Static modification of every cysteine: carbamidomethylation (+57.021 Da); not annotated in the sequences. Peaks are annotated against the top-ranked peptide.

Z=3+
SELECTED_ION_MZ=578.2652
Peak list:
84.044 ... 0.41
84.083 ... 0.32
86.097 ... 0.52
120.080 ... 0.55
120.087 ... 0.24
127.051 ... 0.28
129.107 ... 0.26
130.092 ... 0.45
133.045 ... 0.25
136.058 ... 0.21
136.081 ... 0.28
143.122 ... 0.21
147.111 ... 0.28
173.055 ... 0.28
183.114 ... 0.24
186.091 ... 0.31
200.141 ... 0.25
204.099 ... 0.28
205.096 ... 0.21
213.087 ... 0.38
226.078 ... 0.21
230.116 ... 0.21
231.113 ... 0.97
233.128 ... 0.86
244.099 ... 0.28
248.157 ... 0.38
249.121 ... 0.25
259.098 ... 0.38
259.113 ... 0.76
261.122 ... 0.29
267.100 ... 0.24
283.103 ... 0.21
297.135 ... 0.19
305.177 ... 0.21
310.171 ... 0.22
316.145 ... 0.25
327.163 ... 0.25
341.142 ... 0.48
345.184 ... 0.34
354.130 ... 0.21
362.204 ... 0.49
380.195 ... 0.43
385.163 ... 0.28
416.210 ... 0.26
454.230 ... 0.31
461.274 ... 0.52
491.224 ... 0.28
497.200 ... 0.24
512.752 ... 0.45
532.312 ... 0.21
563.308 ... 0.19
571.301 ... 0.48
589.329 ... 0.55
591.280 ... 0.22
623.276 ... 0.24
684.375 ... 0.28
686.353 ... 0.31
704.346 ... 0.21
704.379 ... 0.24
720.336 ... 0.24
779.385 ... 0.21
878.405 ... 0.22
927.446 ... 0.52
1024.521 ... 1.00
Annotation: 147.111 is y1; 305.177 is y3; 684.375 is y6; 927.446 is y8; 1024.521 is y9; 512.752 is y9++; 416.210 is y4-H2O; 720.336 is y13-NH3++; 259.113 is b2-H2O; 249.121 is a2; 341.142 is PDQ internal; 591.280 is PDQLH internal; 84.044 is E-H2O immonium; 86.097 is L/I immonium; 120.080 is F immonium
Rank 1: EFGDPYPDQLHESAK, probability 90%
Modified residues: none | Mass error: -0.1 ppm | Matched intensity: 30% | Bond coverage: 5 of 14 | Protein match: Coproporphyrin III ferrochelatase (cpfC, P32396) | Residues: 191-205

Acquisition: organism=Bacillus subtilis. Experimental condition: extract: phosphopeptide enrichment. Proteins were proteolysed with trypsin. Mass spectrometer: TripleTOF 5600.